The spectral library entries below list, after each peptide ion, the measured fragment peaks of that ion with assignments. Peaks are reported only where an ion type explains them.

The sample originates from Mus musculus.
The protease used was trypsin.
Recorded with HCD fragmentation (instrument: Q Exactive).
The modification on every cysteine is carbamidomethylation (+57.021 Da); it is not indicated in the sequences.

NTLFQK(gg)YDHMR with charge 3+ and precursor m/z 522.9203
110.071  10% [imm(H)]
120.081  100% [imm(F)]
136.075  14% [imm(Y)]
175.119  36% [y1]
187.144  31% [int(TL-CO)]
188.103  62% [a2]
197.128  17% [int(TL-H2O)]
198.088  28% [b2-H2O]
215.139  10% [int(TL)]
216.098  50% [b2]
222.112  6% [y3++]
233.164  24% [int(LF-CO)]
261.159  8% [int(LF)]
276.133  22% [int(FQ)]
306.159  27% [y2]
311.171  14% [b3-H2O]
329.181  9% [b3]
443.217  70% [y3]
482.224  29% [y6++]
516.916  6% [precursor-H2O+++]
517.248  8% [precursor-NH3+++]
518.274  12% [int(FQK(gg))]
537.249  27% [y7-H2O++]
537.745  67% [y7-NH3++]
546.255  22% [y7++]
558.245  37% [y4]
562.770  17% [b8++]
611.279  6% [y8-NH3++]
619.790  95% [y8++]
676.331  40% [y9++]
721.308  69% [y5]
726.858  8% [y10++]
963.446  47% [y6]
1074.479  9% [y7-NH3]
1091.496  16% [y7]
Conf.: 0.99

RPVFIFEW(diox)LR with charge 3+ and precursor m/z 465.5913
120.081  100% [imm(F)]
175.119  6% [y1]
288.201  5% [y2]
353.228  15% [b3]
472.300  23% [a4]
489.245  6% [y3-NH3]
500.296  54% [b4]
506.271  17% [y3]
585.382  23% [a5]
613.378  27% [b5]
635.315  34% [y4]
782.380  55% [y5]
Conf.: 0.90

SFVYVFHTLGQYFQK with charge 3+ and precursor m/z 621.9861
129.102  6% [y1-H2O]
130.086  4% [y1-NH3]
136.075  15% [imm(Y)]
147.112  5% [y1]
207.112  100% [a2]
235.107  35% [b2]
235.143  16% [int(VY-CO)]
239.114  2% [int(HT)]
257.161  2% [y2-H2O]
258.144  7% [y2-NH3]
263.139  19% [int(VY)]
275.171  4% [y2]
285.134  6% [int(FH)]
334.175  5% [b3]
362.207  6% [int(VYV)]
384.202  2% [int(VFH)]
386.183  1% [int(FHT)]
422.241  6% [y3]
547.265  1% [int(YVFH)]
552.284  6% [y9-H2O++]
561.287  11% [y9++]
585.302  4% [y4]
625.819  4% [y10-H2O++]
634.827  6% [y10++]
684.358  5% [y11++]
713.358  1% [y5]
756.879  2% [y12-H2O++]
757.384  2% [y12-NH3++]
765.894  10% [y12++]
770.382  10% [y6]
806.415  1% [y13-H2O++]
815.420  8% [y13++]
883.467  7% [y7]
984.515  16% [y8]
1121.578  11% [y9]
1268.644  6% [y10]
Conf.: 0.99

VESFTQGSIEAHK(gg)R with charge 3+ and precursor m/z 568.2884
120.081  24% [imm(F)]
158.092  3% [y1-NH3]
175.119  18% [y1]
201.123  100% [a2]
207.113  37% [int(SF-CO)]
229.118  73% [b2]
230.115  15% [int(TQ)]
235.107  23% [int(SF)]
298.140  6% [b3-H2O]
316.149  13% [b3]
318.145  5% [int(SFT-H2O)]
336.152  5% [int(SFT)]
417.258  13% [y2]
506.270  24% [y8++]
554.318  26% [y3]
561.294  20% [y9-H2O++]
561.790  36% [y9-NH3++]
562.283  14% [precursor-H2O+++]
570.297  14% [y9++]
611.816  5% [y10-H2O++]
620.823  49% [y10++]
625.355  31% [y4]
694.356  16% [y11++]
737.872  54% [y12++]
754.395  45% [y5]
793.388  6% [y13-H2O++]
802.395  10% [y13++]
867.480  22% [y6]
954.508  21% [y7]
1011.531  72% [y8]
1122.563  6% [y9-NH3]
1139.586  18% [y9]
1240.634  12% [y10]
Conf.: 0.99